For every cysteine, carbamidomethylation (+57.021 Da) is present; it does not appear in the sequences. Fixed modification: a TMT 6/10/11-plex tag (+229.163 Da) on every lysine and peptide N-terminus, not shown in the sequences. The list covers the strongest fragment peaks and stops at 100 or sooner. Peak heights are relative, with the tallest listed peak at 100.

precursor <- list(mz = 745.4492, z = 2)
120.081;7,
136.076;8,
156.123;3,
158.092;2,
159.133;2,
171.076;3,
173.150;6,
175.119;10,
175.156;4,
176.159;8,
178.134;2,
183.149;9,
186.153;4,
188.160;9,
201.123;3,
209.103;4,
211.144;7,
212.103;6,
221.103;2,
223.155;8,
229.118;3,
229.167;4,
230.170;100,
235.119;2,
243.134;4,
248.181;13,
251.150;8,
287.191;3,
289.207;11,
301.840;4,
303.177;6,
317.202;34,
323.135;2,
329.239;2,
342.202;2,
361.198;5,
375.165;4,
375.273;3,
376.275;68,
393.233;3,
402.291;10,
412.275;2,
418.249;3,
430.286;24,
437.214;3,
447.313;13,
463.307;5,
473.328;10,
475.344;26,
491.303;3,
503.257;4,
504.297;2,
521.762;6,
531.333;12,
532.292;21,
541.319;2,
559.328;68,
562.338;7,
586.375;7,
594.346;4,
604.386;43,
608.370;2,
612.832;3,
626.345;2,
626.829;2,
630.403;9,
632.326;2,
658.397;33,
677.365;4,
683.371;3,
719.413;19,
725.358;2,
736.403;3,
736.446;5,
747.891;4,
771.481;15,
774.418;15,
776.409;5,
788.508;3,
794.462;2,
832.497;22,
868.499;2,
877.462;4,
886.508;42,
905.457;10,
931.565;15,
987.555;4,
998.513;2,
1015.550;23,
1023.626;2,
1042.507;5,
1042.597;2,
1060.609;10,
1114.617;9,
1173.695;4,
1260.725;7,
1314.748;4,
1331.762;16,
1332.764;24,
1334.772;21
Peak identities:
* 201.123 = internal-EV-CO
* 229.118 = internal-EV
* 230.170 = tag ion
* 243.134 = internal-LE
* 289.207 = a1
* 317.202 = b1
* 342.202 = internal-LEV
* 376.275 = y1
* 402.291 = a2
* 412.275 = b2-H2O
* 430.286 = b2
* 475.344 = y2
* 531.333 = a3
* 541.319 = b3-H2O
* 559.328 = b3
* 586.375 = y3-H2O
* 604.386 = y3
* 630.403 = a4
* 658.397 = b4
* 719.413 = y4
* 736.446 = precursor-H2O^2
* 771.481 = b5
* 832.497 = y5
* 868.499 = b6-H2O
* 886.508 = b6
* 931.565 = y6
* 987.555 = a7
* 1015.550 = b7
* 1042.597 = y7-H2O
* 1060.609 = y7
* 1114.617 = b8
* 1173.695 = y8
Suggested sequence: SLEVLDEVK [secure]
Formula: C61[13C]8H118N12[15N]2O21
Monoisotopic mass: 1488.8805 Da
Cleavages seen: 8 of 8
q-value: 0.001
Source protein: Chaperonin containing T-complex polypeptide subunit zeta (H9AWU2)
Protein positions: 130-138
Observed mass: 1488.884 Da

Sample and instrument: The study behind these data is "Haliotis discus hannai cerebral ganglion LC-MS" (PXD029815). The biological source of the sample is Haliotis discus hannai. Experimental condition: run type: fraction series; material: cerebral ganglion; time of day: 00:00 (group D) and 12:00 (group L) mixed in TMT set. Proteins were subjected to digestion with trypsin. The spectra come from LTQ FT, and fragmentation was by HCD.